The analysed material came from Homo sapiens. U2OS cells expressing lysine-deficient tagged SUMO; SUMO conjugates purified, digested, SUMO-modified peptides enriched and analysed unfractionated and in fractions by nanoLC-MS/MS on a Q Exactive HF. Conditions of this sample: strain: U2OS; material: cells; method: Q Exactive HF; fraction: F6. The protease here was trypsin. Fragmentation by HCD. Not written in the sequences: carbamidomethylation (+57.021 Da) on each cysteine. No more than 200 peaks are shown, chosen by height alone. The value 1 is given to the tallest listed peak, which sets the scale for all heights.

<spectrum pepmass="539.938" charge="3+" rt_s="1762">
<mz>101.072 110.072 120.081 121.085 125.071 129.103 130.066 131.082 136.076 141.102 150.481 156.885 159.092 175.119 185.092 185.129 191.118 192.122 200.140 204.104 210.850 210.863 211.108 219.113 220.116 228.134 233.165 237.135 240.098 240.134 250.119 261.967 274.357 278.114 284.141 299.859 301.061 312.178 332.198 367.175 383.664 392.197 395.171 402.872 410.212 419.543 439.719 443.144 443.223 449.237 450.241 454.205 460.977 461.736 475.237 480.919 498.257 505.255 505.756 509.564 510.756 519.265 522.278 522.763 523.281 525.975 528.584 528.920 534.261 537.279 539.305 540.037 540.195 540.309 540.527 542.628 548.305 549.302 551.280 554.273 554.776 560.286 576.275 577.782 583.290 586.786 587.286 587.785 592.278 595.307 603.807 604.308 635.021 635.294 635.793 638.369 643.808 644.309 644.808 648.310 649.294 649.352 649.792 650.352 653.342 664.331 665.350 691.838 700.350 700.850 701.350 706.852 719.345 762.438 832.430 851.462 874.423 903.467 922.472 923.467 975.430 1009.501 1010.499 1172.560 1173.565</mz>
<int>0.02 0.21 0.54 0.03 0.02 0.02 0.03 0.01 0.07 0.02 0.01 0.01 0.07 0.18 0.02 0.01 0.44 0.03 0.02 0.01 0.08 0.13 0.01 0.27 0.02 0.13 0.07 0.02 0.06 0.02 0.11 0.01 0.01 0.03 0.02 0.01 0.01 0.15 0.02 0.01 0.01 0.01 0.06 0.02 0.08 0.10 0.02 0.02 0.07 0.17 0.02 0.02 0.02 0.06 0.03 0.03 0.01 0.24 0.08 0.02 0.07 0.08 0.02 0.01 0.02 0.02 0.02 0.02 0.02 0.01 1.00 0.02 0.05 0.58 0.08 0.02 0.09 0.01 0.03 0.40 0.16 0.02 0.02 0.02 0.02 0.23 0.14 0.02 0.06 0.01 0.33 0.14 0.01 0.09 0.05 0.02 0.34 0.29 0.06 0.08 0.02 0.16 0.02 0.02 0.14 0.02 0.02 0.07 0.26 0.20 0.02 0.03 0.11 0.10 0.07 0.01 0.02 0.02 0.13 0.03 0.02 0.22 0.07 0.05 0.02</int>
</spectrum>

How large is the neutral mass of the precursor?
A neutral mass of 1616.792 Da follows from (m/z − 1.00728) × 3.

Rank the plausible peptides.
AFINYSCLTVHHR
Confidence: 99%

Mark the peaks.
imm F = 120.081 | a2 = 191.118 | y10(2+) = 643.808 | y10(2+) 13C = 644.309 | b2 = 219.113 | y11(2+) = 700.350 | y8(2+) = 505.255 | y9(2+) = 586.786 | y8 = 1009.501 | imm H = 110.072 | y11(2+) 13C = 700.850 | y1 = 175.119 | y3 = 449.237 | y5 = 649.352 | y2 = 312.178 | y9(2+) 13C = 587.286 | y7 = 922.472 | IN internal = 228.134 | NY-CO internal = 250.119 | y6 = 762.438 | y4 = 548.305 | y10-NH3(2+) = 635.294 | y8(2+) 13C = 505.756 | y8 13C = 1010.499 | imm Y = 136.076 | y11-NH3(2+) = 691.838 | y7(2+) = 461.736 | y10(2+) 13C2 = 644.808 | b5-NH3 = 592.278 | y9 = 1172.560 | y10-NH3(2+) 13C = 635.793 | y7 13C = 923.467 | NY internal = 278.114 | imm F 13C = 121.085 | a2 13C = 192.122 | p-NH3(3+) = 534.261 | y11(2+) 13C2 = 701.350 | y9-H2O(2+) = 577.782 | b3 = 332.198 | y9(2+) 13C2 = 587.785 | y9 13C = 1173.565 | y5 13C = 650.352 | IN-CO internal = 200.140 | b2 13C = 220.116 | y3 13C = 450.241 | VH internal = 237.135